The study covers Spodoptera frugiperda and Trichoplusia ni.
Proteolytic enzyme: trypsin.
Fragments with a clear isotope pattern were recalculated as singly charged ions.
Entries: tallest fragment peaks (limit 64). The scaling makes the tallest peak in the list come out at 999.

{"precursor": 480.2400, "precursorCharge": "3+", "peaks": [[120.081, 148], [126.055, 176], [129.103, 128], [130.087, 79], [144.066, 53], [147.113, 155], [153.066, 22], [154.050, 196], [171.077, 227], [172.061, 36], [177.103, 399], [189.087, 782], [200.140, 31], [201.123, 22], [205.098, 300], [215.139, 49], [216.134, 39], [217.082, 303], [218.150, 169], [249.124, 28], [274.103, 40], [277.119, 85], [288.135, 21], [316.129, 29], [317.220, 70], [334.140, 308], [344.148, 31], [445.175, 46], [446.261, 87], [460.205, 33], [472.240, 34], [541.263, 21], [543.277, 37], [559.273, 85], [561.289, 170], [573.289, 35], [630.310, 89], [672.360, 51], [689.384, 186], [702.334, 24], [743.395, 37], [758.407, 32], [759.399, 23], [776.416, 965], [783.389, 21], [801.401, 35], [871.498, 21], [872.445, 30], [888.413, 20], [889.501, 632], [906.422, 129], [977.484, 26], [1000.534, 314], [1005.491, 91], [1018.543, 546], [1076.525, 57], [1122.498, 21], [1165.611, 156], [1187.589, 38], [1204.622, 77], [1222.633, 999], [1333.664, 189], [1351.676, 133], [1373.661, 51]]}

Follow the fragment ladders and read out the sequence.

Precursor m/z 480.2400 at 3+ works out to 1437.698 Da neutral mass.

From a start of water plus a proton (19.018), the y ions read from the C-terminal end:
y1 147.113: +128.095 = K
y2 218.150: +71.037 = A
y3 317.220: +99.070 = V
y4 446.261: +129.041 = E
y5 561.289: +115.028 = D
y6 689.384: +128.095 = K
y7 776.416: +87.032 = S
y8 889.501: +113.085 = L/I
y9 1018.543: +129.042 = E
y10 1165.611: +147.068 = F
y11 1222.633: +57.022 = G
y12 1351.676: +129.043 = E
Delta (MH+ - last y): 87.03 = S

b ions, from the N-terminus, starting at a proton (1.007):
b2 217.082: +216.075 = tentatively D + T, or E + S, order unknown
b3 274.103: +57.021 = G
b(n) 1122.498: +848.395 = an unread stretch
From the final b ion to the whole peptide (MH+ minus water): 298.20 = an unread stretch

The peptide in the match is SEGFEISKDEVAK, at 1437.699 Da by calculation. Note that the steps do not separate L from I.

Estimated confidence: 99%
Peak annotations:
ion	m/z
y(1) +K	147.113
y(2) +A	218.150
y(3) +V	317.220
y(4) +E	446.261
y(5) +D	561.289
y(6) +K	689.384
y(7) +S	776.416
y(8) +I	889.501
y(9) +E	1018.543
y(10) +F	1165.611
y(11) +G	1222.633
y(12) +E	1351.676
b(2) +SE	217.082
b(3) +G	274.103
b(10)	1122.498
y(1)-H2O	129.103
y(1)-NH3	130.087
y(2)-H2O	200.140
y(2)-NH3	201.123
y(5)-H2O	543.277
y(6)-NH3	672.360
y(7)-H2O	758.407
y(9)-H2O	1000.534
y(11)-H2O	1204.622
y(12)-H2O	1333.664
a(2)	189.087
int(GF-CO)	177.103
int(GF)	205.098
int(SK)	216.134
int(FE-CO)	249.124
int(FE)	277.119
int(EGF-H2O)	316.129
int(EGF)	334.140
int(DEV)	344.148
int(SKDE)	460.205
int(KDEV)	472.240
imm(F)	120.081